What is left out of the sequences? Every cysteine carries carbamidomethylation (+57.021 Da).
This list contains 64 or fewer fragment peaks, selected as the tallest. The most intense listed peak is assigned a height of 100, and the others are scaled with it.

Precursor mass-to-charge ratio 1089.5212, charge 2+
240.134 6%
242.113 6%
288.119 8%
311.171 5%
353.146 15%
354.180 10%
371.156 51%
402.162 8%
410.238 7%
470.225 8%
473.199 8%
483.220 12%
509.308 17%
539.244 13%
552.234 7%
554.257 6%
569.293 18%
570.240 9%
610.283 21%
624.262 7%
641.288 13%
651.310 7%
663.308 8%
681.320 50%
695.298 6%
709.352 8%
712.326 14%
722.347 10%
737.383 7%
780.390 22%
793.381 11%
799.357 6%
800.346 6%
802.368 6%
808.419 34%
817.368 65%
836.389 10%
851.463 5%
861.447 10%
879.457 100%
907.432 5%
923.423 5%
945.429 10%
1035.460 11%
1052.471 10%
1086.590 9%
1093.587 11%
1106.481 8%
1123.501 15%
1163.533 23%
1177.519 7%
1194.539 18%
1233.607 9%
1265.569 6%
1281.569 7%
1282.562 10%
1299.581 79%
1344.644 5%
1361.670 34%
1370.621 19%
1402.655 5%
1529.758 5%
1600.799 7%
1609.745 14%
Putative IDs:
- VVPGSEPAAAPQEQPAANSEAAS (confidence 90%)
Calculated mass: 2177.0237 Da
Residues whose order the peaks leave open: V1-E6, P7-A8, P11-E13, P15-A16, N18-S23
Peak annotations: 879.457 b10+ | 1299.581 y13+ | 817.368 y9+ | 371.156 int(PGSE) | 808.419 b9+ | 1361.670 b14+ | 1370.621 y14+ | 569.293 b6+ | 1609.745 y17+ | 539.244 int(PGSEPA) | 483.220 int(PQEQ) | 354.180 int(PAAN) | 861.447 b10-H2O+ | 945.429 y10+ | 1282.562 y13-NH3+ | 1233.607 b13+ | 402.162 int(ANSE) | 288.119 int(SEA) | 1281.569 y13-H2O+ | 1600.799 b17+ | 737.383 b8+ | 651.310 int(PQEQPA) | 800.346 y9-NH3+ | 799.357 y9-H2O+ | 242.113 int(PGS) | 240.134 int(PAA) | 1344.644 b14-NH3+ | 851.463 a10+ | 311.171 int(PAAA) | 1529.758 b16+

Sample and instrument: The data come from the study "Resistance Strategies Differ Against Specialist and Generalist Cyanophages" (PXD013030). Sample details: organism: Synechococcus; treatment: cyanophage infection. The digest was prepared with trypsin. The fragmentation method was HCD, and the measurements were made on Q Exactive.